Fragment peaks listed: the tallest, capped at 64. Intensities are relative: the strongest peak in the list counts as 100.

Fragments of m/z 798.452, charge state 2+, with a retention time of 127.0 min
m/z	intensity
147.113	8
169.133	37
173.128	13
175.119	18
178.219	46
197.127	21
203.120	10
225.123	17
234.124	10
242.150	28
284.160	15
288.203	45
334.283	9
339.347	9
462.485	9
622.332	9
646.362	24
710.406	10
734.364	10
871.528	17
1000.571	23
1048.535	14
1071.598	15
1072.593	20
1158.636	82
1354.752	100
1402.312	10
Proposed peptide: LQPVSAELLELDIR
Confidence: very strong
Could also be: none close
Molecular formula: C71H122N18O23 | Intensity explained: 66% | Bonds covered: 7 of 13 | Protein: Guanine nucleotide-binding protein-like 1 (GNL1, P36915) | Position in protein: 105-118 | Order not fixed by the main ion series: L1-Q2, P3-V4, L8-D12
Peaks accounted for: int(PV-CO) = 169.13, y(1) = 175.12, int(PV) = 197.13, b(2)-NH3 = 225.12, b(2) = 242.15, int(PVS) = 284.16, y(2) = 288.20, y(7) = 871.53, y(8) = 1000.57, y(9) = 1071.60, y(10) = 1158.64, y(12) = 1354.75

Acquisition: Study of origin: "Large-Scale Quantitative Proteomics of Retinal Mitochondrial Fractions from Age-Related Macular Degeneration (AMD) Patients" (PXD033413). organism=Homo sapiens. Experimental condition: material: retinal pigment epithelium, organelle-enriched fraction; clinical group: early AMD (Minnesota Grading System stage 2). Peptides were generated by digestion with trypsin. The mass spectrometer used for acquisition was Orbitrap Fusion Lumos.